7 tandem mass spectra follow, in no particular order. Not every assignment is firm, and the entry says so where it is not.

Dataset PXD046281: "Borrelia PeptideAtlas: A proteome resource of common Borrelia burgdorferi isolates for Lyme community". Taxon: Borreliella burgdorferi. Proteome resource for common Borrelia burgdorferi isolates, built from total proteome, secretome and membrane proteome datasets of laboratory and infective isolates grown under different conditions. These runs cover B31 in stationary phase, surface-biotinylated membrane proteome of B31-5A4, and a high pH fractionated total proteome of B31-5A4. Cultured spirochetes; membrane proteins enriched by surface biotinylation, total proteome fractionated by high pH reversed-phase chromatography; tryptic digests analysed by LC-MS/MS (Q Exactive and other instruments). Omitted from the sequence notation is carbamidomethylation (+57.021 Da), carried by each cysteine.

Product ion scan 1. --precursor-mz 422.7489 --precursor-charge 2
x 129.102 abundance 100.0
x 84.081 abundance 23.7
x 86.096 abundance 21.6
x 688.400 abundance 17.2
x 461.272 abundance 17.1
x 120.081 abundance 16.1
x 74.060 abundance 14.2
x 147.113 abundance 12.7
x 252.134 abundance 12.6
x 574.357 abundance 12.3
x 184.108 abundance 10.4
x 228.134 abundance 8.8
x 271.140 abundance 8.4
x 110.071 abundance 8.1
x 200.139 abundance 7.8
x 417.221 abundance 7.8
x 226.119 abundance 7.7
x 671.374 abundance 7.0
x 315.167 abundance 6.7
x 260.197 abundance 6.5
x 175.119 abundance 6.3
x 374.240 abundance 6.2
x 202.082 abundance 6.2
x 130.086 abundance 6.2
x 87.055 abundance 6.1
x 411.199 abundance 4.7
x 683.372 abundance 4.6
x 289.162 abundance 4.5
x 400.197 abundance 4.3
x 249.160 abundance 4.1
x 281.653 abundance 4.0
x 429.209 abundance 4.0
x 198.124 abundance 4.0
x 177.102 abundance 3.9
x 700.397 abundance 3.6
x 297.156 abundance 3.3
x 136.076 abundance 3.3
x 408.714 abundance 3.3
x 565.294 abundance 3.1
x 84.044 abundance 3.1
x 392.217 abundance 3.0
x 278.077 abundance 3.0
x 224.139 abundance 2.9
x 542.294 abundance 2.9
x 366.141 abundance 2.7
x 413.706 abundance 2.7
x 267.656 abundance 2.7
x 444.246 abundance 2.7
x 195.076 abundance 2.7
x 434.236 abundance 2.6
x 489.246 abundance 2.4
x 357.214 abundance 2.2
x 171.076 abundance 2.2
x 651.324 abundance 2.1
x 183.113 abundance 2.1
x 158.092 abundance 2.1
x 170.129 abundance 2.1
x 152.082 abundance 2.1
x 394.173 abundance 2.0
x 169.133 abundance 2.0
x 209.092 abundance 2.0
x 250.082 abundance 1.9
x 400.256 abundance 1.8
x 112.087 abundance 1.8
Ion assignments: y1+ +K = 147.113; y2+ +I = 260.197; y4+ +NS = 461.272; y5+ +I = 574.357; y6+ +N = 688.400; y1-H2O+ = 129.102; y1-NH3+ = 130.086; y4-NH3+ = 444.246; y6-NH3+ = 671.374; b2-H2O+ = 252.134; internal INS-H2O = 297.156; internal INS = 315.167; internal NINS = 429.209; K-NH3 immonium = 84.081; L/I immonium = 86.096; N immonium = 87.055
Interpretation: [Acetyl]-ININSIK at M+1 - probable
Bond coverage: 5 of 6

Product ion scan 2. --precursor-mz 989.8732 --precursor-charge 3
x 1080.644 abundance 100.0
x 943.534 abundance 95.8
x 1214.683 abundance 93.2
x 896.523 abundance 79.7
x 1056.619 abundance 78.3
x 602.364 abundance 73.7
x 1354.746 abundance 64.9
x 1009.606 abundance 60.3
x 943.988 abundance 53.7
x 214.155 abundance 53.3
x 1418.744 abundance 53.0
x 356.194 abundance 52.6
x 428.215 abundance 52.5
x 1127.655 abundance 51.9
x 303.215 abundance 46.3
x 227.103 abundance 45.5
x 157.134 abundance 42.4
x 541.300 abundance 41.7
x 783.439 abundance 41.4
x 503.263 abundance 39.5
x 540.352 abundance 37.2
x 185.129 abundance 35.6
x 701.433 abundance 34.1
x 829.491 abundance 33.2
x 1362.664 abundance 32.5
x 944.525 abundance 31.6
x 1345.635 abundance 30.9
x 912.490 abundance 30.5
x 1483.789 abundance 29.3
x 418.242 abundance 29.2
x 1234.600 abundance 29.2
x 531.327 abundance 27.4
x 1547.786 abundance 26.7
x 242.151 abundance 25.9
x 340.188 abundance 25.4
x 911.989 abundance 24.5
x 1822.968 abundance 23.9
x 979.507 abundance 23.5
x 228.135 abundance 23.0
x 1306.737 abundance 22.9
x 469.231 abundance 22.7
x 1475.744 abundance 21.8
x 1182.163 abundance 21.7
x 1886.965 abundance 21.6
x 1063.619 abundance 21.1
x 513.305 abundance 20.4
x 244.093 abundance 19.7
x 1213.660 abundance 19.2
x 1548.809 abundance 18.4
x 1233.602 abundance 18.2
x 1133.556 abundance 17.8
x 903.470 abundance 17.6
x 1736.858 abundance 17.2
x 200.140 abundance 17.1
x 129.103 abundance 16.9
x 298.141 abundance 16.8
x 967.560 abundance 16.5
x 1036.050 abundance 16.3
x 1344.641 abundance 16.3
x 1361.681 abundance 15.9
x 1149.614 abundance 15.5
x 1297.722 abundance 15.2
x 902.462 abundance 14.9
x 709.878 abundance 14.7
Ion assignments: y2+ +RK = 303.215; y3+ +D = 418.242; y4+ +I = 531.327; y5+ +A = 602.364; y6+ +V = 701.433; y7+ +Q = 829.491; y8+ +N = 943.534; y9+ +L = 1056.619; y10+ +A = 1127.655; y11+ +S = 1214.683; y13+ +GM[Oxidation] = 1418.744; y13++ = 709.878; y14+ +E = 1547.786; y17+ +PEL = 1886.965; y17++ = 943.988; y18++ +A = 979.507; y19++ +I = 1036.050; y21++ +NI = 1149.614; y22++ +K = 1213.660; b2+ +AI = 185.129; b4+ +EN = 428.215; b5+ +I = 541.300; b7+ +KN = 783.439; b8+ +I = 896.523; b9+ +I = 1009.606; b10+ +A = 1080.644; b12+ +PE = 1306.737; y1-H2O+ = 129.103; y12-CH4SO+ = 1297.722; y13-CH4SO+ = 1354.746; y17-CH4SO+ = 1822.968; y17-CH4SO++ = 911.989; b10-NH3+ = 1063.619; a2+ = 157.134; a5+ = 513.305; parent++ = 1483.789; internal NI-CO = 200.140; internal PE = 227.103; internal NI = 228.135; internal EN = 244.093; internal APE = 298.141; internal PEL = 340.188; internal LNQ = 356.194; internal PELE = 469.231; y17-CH4SO++ isotope = 912.490; y8+ isotope = 944.525; y14+ isotope = 1548.809
Interpretation: AIENIKNIIAPELEGM[Oxidation]SALNQVAIDRK at M+1 - confident
Bond coverage: 21 of 26

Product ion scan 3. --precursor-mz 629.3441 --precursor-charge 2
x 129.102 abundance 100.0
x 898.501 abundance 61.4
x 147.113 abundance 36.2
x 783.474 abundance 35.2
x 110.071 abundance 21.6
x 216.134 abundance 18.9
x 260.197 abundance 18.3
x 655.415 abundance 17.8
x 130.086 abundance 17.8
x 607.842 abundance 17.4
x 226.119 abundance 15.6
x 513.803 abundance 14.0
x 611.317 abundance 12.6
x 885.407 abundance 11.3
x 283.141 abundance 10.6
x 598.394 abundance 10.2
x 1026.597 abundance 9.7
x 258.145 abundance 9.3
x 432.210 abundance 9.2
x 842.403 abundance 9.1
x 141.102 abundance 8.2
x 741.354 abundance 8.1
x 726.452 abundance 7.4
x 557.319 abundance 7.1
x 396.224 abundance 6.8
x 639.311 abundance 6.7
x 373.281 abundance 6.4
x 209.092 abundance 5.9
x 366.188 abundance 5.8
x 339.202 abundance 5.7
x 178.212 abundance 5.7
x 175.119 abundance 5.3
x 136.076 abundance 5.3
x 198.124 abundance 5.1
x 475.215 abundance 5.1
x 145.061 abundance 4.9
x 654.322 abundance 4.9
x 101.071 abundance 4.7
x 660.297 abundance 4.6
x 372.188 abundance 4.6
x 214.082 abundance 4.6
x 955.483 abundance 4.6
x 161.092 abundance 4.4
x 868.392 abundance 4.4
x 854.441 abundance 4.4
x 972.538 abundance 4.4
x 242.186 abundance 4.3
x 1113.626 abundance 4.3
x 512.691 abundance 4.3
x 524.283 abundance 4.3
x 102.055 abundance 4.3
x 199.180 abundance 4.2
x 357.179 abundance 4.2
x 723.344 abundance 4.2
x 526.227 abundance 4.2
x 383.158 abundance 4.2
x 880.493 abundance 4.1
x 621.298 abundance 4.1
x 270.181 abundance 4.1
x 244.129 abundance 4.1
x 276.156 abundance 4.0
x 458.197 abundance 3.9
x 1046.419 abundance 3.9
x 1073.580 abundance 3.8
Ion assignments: y1+ +K = 147.113; y2+ +I = 260.197; y3+ +I = 373.281; y5+ +PQ = 598.394; y6+ +G = 655.415; y7+ +A = 726.452; y8+ +G = 783.474; y9+ +D = 898.501; y10+ +K = 1026.597; y10++ = 513.803; y11+ +S = 1113.626; y11++ = 557.319; y1-H2O+ = 129.102; y1-NH3+ = 130.086; y2-H2O+ = 242.186; y9-H2O+ = 880.493; internal AGP = 226.119; internal GPQ = 283.141; internal PQI = 339.202; internal KDGA = 372.188; internal GPQI = 396.224; Q immonium = 101.071
Interpretation: [Acetyl]-TSKDGAGPQIIK at M+1 - probable
Bond coverage: 10 of 11

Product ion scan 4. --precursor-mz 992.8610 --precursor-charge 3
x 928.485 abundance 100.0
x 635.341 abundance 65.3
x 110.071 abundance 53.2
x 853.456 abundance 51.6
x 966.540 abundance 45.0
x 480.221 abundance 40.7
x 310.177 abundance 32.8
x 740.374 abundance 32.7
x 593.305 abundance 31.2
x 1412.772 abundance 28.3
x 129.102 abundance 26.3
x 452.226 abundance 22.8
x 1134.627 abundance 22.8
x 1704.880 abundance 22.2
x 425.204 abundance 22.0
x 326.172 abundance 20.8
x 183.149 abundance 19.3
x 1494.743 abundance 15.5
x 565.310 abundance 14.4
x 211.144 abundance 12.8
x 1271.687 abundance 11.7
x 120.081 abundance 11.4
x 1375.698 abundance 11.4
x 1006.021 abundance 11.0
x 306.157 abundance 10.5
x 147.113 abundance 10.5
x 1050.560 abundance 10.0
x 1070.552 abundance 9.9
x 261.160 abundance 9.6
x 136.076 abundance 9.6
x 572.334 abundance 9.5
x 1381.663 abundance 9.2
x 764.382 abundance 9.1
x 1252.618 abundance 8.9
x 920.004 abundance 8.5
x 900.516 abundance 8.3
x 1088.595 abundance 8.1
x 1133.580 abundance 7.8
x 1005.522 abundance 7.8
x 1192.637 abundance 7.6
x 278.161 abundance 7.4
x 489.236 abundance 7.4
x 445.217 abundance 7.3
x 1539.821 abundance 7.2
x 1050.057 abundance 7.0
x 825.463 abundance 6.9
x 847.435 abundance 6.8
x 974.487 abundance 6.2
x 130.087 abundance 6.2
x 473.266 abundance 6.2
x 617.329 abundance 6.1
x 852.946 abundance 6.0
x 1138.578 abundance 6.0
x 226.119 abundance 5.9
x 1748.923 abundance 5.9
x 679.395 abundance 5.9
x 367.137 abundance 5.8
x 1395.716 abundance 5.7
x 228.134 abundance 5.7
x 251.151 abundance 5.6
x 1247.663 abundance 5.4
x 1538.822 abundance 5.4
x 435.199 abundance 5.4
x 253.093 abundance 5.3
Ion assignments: y1+ +K = 147.113; y2+ +Y = 310.177; y3+ +D = 425.204; y5+ +PI = 635.341; y6+ +E = 764.382; y9+ +FNL = 1138.578; y10+ +N = 1252.618; y11+ +E = 1381.663; y12+ +L = 1494.743; y14+ +PI = 1704.880; y14++ = 852.946; y17++ +PAH = 1005.522; b2+ +IN = 228.134; b4+ +DH = 480.221; b5+ +I = 593.305; b6+ +F = 740.374; b7+ +I = 853.456; b8+ +I = 966.540; b10+ +PA = 1134.627; b11+ +H = 1271.687; b18++ = 1050.057; y1-H2O+ = 129.102; y1-NH3+ = 130.087; y5-H2O+ = 617.329; y8-NH3+ = 974.487; a4+ = 452.226; a5+ = 565.310; a7+ = 825.463; internal IP-CO = 183.149; internal IP = 211.144; internal HI = 251.151; internal DH = 253.093; internal IF = 261.160; internal PAH = 306.157; internal PID = 326.172; internal NDH = 367.137; internal PIDY = 489.236; H immonium = 110.071; F immonium = 120.081; Y immonium = 136.076; y17++ isotope = 1006.021; b18++ isotope = 1050.560
Interpretation: INDHIFIIPAHPILENFNLEPIDYK at M+1 - probable
Bond coverage: 18 of 24

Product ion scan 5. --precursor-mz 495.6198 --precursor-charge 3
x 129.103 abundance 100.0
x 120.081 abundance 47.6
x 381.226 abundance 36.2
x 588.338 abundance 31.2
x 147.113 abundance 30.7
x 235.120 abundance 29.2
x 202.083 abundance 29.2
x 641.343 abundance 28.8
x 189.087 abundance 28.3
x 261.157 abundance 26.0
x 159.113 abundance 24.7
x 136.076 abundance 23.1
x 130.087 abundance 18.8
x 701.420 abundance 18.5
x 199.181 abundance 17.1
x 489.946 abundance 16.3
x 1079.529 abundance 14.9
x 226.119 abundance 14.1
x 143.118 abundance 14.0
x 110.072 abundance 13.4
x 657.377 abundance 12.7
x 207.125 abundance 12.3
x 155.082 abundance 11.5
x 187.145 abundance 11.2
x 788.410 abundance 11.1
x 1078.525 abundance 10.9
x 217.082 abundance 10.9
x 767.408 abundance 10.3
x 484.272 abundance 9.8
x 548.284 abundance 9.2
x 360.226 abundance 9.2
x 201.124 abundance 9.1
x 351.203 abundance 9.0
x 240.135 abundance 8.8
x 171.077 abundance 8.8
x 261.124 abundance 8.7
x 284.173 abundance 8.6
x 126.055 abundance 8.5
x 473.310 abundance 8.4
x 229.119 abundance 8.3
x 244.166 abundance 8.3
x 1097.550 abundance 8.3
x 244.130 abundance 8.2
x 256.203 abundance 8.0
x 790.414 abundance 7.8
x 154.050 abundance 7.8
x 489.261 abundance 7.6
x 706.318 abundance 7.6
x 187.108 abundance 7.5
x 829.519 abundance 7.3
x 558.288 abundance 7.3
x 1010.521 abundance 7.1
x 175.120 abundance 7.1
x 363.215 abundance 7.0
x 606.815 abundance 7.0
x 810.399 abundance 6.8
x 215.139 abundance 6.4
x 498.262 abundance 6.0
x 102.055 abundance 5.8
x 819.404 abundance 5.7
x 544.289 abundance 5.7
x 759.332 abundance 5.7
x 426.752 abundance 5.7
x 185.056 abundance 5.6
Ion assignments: none made
Interpretation: unassigned

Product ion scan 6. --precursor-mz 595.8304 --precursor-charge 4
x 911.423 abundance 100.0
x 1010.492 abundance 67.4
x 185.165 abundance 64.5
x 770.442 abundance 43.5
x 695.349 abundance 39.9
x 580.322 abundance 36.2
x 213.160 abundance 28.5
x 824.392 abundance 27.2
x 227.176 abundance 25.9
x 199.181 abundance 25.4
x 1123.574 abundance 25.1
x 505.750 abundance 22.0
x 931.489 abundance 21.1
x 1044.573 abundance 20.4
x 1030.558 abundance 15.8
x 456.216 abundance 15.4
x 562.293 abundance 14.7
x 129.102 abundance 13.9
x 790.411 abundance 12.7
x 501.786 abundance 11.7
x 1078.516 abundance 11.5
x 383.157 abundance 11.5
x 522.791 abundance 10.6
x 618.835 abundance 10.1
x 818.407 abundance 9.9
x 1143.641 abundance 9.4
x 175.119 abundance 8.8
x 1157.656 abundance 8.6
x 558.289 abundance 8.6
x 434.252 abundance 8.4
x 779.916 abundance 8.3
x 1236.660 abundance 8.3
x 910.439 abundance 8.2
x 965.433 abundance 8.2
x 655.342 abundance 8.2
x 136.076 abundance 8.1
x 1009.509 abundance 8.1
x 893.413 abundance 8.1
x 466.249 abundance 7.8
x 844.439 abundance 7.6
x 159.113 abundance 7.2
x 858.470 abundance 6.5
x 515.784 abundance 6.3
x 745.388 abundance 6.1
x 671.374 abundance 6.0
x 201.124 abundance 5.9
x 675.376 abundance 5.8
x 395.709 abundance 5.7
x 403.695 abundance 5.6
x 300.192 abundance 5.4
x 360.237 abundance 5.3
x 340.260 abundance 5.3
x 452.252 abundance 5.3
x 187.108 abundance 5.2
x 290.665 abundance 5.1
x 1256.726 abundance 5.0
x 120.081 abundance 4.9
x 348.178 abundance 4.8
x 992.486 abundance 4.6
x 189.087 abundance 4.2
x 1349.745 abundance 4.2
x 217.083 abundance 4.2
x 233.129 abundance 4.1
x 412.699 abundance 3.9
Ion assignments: y1+ +R = 175.119; y3+ +GK = 360.237; y5+ +GY = 580.322; y5++ = 290.665; y6+ +N[Deamidated] = 695.349; y6++ = 348.178; y7+ +E = 824.392; y7++ = 412.699; y8+ +S = 911.423; y8++ = 456.216; y9+ +V = 1010.492; y9++ = 505.750; y10+ +I = 1123.574; y10++ = 562.293; y11+ +L = 1236.660; y11++ = 618.835; y12+ +L = 1349.745; y12++ = 675.376; b2+ +VL = 213.160; b3+ +S = 300.192; b7+ = 770.442; b8++ +P = 434.252; b9+ +Y = 1030.558; b9++ = 515.784; b10+ +L = 1143.641; b11+ +L = 1256.726; y7-H2O++ = 403.695; y8-H2O+ = 893.413; y9-H2O+ = 992.486; a2+ = 185.165; internal SV-CO = 159.113; internal SV = 187.108; internal SE-CO = 189.087; internal LL-CO = 199.181; internal LS = 201.124; internal SE = 217.083; internal LL = 227.176; internal LLI = 340.260; Y immonium = 136.076
Interpretation: VLSVKENPYLLIVSEN[Deamidated]GYGKR at M+1 - confident
Bond coverage: 14 of 20

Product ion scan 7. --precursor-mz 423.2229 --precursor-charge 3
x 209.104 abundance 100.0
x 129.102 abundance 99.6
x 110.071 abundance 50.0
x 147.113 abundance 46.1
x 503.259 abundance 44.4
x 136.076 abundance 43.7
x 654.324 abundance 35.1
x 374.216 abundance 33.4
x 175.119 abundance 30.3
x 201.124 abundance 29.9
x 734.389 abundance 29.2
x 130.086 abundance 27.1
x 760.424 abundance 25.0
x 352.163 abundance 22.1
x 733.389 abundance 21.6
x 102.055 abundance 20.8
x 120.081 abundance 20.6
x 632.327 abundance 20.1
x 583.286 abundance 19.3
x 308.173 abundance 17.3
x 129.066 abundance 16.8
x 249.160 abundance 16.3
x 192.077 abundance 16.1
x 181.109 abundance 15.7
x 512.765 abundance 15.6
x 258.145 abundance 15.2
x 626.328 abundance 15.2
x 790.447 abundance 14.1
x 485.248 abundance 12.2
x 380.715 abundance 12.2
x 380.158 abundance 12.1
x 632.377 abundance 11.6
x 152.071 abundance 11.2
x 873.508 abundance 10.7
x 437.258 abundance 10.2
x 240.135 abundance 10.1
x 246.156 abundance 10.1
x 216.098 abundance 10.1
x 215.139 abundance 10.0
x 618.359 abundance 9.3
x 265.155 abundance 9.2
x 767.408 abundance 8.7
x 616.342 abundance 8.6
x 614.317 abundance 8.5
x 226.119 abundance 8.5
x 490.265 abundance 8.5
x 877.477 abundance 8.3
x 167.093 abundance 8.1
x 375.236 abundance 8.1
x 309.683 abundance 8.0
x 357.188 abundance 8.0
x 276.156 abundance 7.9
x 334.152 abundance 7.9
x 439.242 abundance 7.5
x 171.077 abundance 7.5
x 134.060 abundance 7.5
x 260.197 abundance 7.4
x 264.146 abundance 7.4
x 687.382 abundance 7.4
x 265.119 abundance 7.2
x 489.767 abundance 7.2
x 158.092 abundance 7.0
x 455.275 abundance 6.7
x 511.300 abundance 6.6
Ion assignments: none made
Interpretation: no confident match